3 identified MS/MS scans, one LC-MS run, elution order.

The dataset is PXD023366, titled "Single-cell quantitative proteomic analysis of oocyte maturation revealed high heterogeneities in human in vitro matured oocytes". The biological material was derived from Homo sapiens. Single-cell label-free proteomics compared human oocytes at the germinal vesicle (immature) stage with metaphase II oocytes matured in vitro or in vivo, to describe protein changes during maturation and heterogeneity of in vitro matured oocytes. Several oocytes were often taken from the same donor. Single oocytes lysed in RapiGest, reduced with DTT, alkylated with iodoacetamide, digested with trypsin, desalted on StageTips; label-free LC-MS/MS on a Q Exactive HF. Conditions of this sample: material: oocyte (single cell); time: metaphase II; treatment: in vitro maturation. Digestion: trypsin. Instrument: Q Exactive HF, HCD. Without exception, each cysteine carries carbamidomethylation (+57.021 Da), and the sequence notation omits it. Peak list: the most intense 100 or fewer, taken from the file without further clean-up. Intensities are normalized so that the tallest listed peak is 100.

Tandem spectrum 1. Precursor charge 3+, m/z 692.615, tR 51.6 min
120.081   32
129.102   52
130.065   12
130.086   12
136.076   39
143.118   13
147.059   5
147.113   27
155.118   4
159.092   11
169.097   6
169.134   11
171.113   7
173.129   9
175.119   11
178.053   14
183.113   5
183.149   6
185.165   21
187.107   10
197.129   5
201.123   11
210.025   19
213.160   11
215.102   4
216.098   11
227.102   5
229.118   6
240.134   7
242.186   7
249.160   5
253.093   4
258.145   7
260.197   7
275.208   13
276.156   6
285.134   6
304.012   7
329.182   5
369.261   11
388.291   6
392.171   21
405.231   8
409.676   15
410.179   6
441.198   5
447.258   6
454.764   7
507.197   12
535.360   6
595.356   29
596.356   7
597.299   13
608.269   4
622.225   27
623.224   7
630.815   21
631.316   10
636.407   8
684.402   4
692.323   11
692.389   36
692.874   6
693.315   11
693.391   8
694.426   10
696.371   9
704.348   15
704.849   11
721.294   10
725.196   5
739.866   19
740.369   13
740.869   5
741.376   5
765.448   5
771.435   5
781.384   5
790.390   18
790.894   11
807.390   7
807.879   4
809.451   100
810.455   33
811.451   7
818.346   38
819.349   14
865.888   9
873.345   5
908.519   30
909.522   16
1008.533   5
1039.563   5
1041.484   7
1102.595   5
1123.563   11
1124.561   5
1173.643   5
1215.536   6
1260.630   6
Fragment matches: immonium Y (136.08) | y7 (818.35) | y5 (622.23) | y3 (392.17) | y7++ (409.68) | y7 13C (819.35) | y4 (507.20) | a2 (201.12) | y1 (175.12) | y6 (721.29) | y5 13C (623.22) | b2 (229.12) | y7++ 13C (410.18) | b6 (725.20) | a3 (329.18)
Putative peptide: LDQEDALLGSYPVDDGCR, carrying an iron(III) ion in place of three protons (+52.911 Da) at an undetermined site
Reliability: 0.90

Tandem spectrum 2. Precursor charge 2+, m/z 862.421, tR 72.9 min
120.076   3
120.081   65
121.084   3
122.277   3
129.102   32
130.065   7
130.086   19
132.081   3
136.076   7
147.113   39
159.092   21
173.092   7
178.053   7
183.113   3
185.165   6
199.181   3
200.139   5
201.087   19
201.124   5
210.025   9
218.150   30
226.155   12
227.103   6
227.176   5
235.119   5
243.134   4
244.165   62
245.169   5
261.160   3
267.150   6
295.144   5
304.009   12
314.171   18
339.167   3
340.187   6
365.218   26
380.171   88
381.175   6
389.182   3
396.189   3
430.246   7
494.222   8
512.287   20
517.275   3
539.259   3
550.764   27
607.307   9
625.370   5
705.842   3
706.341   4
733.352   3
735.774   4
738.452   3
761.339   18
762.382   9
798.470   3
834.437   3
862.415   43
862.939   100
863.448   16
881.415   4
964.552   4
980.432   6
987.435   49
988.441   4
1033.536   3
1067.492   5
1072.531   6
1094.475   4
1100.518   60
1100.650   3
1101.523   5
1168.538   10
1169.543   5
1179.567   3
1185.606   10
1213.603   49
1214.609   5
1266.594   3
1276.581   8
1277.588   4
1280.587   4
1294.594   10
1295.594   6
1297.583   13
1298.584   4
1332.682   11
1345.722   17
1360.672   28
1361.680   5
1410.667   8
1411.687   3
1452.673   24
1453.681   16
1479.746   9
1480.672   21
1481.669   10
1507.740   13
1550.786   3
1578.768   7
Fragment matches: y2 (244.17) | prec++ (862.42) | y1 (147.11) | y1-H2O (129.10) | a12 (1452.67) | immonium W (159.09) | b12 (1480.67) | b2 (201.09) | y1-NH3 (130.09) | b3 (314.17) | a12 13C (1453.68) | y10 (1297.58) | y2-H2O (226.16) | b12 13C (1481.67) | y9 (1168.54) | b11 (1294.59) | y12++ (762.38) | b11-H2O (1276.58) | y11 (1410.67) | a2 (173.09) | y3 (430.25) | b8 (980.43) | b11 13C (1295.59) | y8 (1067.49) | y2 13C (245.17) | y9 13C (1169.54) | b11-H2O 13C (1277.59) | b9 (1094.48) | y7 (881.42) | y10 13C (1298.58) | y11++ 13C (706.34) | a11 (1266.59) | y4 (517.28) | y11++ (705.84)
Putative peptide: AELLETWDNISWPK + a sodium ion in place of a proton (+21.982 Da) (site open)
Reliability: 0.90

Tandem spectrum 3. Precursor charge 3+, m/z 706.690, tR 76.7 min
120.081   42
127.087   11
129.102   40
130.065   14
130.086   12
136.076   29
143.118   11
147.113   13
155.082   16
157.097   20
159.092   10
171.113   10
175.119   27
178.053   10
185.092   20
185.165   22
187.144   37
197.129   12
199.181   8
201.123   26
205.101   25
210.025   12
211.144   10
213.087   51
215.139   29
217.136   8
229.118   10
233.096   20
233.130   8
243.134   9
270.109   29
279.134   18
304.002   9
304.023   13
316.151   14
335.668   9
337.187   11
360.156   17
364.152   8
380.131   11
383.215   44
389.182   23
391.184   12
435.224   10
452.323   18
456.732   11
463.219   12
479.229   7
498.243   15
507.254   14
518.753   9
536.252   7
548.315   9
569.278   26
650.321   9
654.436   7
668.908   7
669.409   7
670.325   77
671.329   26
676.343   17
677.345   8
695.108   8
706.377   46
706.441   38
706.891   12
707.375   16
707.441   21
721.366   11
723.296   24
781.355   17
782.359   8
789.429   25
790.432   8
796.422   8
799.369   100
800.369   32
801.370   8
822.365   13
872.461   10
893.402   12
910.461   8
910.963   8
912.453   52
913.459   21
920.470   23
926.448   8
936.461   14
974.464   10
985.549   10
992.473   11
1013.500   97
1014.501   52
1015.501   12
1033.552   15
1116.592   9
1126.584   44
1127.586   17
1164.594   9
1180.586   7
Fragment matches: y7 (799.37) | y9 (1013.50) | y6 (670.33) | y9 13C (1014.50) | y8 (912.45) | y3 (383.22) | y10 (1126.58) | immonium F (120.08) | y7 13C (800.37) | GPD internal (270.11) | y1 (175.12) | y5 (569.28) | y6 13C (671.33) | PDFFTD internal (723.30) | y8 13C (913.46) | y7-H2O (781.36) | y10 13C (1127.59) | PDF internal (360.16) | y4 (498.24) | TDV internal (316.15) | y9++ (507.25) | b8 (893.40) | y9 13C2 (1015.50) | y7-H2O++ (391.18) | FTDV internal (463.22) | y13++ (721.37) | a2 (143.12) | b9 (992.47) | y8++ (456.73) | b2 (171.11) | y6++ (335.67) | FTD internal (364.15) | y7 13C2 (801.37) | y7-H2O 13C (782.36)
Putative peptide: LGPDFFTDVITIETADHAR
Reliability: 0.99
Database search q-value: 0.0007
Stretches of unproven order: L1-G2, P3-F6, T7-D8, H17-A18